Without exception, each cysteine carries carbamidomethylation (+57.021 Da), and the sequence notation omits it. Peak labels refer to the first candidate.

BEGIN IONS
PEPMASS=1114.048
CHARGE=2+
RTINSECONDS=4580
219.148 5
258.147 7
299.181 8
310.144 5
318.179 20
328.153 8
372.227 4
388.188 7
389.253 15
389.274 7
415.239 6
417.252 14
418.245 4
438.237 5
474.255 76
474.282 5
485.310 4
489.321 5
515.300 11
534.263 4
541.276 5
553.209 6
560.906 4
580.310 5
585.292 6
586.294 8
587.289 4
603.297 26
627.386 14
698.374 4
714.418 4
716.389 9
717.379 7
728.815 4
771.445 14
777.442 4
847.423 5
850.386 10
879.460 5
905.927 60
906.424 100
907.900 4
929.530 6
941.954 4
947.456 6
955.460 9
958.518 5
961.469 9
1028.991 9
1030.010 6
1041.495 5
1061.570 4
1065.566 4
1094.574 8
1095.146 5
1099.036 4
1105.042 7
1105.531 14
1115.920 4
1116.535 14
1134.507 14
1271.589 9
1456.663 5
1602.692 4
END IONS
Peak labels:
  474.255 y4
  603.297 y5 +E
  716.389 y6 +I
  847.423 y7 +M
  961.469 y8 +N
  1456.663 y12
  905.927 y16²⁺
  955.460 y17²⁺ +V
  1028.991 y18²⁺ +F
  318.179 b3 +VAF
  417.252 b4 +V
  627.386 b6 +PI
  714.418 b7 +S
  771.445 b8 +G
  1094.574 b10 +WH
  258.147 y2-H2O
  585.292 y5-H2O
  698.374 y6-H2O
  389.253 a4
  1105.042 parent-H2O²⁺
  1105.531 parent-NH3²⁺
  328.153 internal EPT
  541.276 internal PISGW
  906.424 y16²⁺ 13C
Hits:
#1 VAFVPISGWHGDNMIEPTEK	99%
Modifications: none
Theoretical neutral mass: 2226.0779 Da
Share of listed intensity explained: 66%
Cleavages seen: 12 of 19
Order not shown by the fragments: V1-A2, P5-I6, W9-H10, G11-D12, P17-K20

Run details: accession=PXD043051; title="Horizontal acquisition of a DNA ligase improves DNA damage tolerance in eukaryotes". The sample derives from Adineta vaga. Sample details: material: whole animal soluble protein extract. Proteins were subjected to digestion with trypsin. These spectra were measured on timsTOF Pro.